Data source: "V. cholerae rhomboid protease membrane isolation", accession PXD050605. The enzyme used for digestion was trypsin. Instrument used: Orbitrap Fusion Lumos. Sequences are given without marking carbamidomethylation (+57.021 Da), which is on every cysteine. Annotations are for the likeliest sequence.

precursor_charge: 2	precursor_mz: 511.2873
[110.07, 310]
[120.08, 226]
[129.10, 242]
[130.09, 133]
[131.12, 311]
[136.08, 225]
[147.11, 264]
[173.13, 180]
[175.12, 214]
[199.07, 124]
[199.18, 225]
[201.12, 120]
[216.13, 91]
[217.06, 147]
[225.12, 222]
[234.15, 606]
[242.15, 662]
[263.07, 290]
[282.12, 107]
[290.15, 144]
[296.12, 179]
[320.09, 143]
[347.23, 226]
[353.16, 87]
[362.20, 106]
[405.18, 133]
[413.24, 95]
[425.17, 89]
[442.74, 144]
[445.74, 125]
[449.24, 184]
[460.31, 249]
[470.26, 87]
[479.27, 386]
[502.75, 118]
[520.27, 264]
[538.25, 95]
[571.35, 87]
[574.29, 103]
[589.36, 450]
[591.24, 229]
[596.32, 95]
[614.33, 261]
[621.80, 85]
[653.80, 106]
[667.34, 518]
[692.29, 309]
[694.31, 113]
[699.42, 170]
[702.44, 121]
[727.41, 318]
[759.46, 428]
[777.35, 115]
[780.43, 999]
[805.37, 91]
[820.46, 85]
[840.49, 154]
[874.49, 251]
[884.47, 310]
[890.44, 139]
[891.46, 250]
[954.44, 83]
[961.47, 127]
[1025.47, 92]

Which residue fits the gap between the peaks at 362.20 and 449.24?
The gap equals 87.04 and corresponds to serine (S), which has a residue mass of 87.03.

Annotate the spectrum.
147.11 is y1, 362.20 is y3, 449.24 is y4, 225.12 is y4²⁺, 520.27 is y5, 667.34 is y6, 780.43 is y7, 242.15 is b2, 129.10 is y1-H2O, 130.09 is y1-NH3, 891.46 is y8-NH3, 445.74 is y8-H2O²⁺, 120.08 is Imm-F

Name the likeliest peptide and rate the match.
LQLFASSQK (prob. 95%); alternatively LQLFASQSK (prob. 5%)
The order of two neighbouring residues is in doubt.

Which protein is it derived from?
Flagellin B (flaB, P0C6C4), residues 242 to 250.